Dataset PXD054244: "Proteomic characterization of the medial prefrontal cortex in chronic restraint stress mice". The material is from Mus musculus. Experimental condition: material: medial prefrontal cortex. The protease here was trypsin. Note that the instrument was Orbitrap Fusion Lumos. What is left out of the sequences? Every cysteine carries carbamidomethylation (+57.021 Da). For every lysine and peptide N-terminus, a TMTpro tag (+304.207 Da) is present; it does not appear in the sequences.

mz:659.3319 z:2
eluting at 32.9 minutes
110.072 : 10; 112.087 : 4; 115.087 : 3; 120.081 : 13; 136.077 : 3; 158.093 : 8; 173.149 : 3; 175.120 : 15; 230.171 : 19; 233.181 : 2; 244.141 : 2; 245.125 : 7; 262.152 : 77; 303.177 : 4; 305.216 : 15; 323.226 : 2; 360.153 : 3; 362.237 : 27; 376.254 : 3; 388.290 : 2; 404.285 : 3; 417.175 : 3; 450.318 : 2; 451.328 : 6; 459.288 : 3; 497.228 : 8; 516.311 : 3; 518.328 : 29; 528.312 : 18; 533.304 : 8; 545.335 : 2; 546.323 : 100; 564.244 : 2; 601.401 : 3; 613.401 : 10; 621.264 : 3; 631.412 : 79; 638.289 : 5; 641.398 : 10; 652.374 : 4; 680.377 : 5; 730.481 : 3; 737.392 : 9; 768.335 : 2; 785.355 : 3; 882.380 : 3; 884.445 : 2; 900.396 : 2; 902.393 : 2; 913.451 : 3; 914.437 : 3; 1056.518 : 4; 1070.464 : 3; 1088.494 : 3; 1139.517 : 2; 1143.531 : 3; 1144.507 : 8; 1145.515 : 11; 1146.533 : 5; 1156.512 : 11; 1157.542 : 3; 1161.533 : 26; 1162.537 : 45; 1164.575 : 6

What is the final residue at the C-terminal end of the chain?
Arginine, R.

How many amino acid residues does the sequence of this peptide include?
It contains 10 residues.

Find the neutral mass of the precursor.
1316.649 Da, from (m/z − 1.00728) × 2.

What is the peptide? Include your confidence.
GGNFGFGDSR
Match confidence: 99%
Alternatives: none close

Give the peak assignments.
Imm-R-NH3 = 112.087; Imm-F = 120.081; y1-NH3 = 158.093; y1 = 175.120; y2-H2O = 244.141; y2-NH3 = 245.125; y2 = 262.152; intact tag = 305.216; y3-NH3 = 360.153; b1 = 362.237; y4-NH3 = 417.175; b3 = 533.304; y5-NH3 = 564.244; y6-NH3 = 621.264; y6 = 638.289; a4 = 652.374; b4 = 680.377; b5 = 737.392; y7-NH3 = 768.335; y7 = 785.355; y8-NH3 = 882.380; b6 = 884.445; b8 = 1056.518; b9 = 1143.531

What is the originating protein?
Heterogeneous nuclear ribonucleoproteins A2/B1 (Hnrnpa2b1, O88569), residues 204 to 213.

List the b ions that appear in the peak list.
b1, b3, b4, b5, b6, b8 and b9.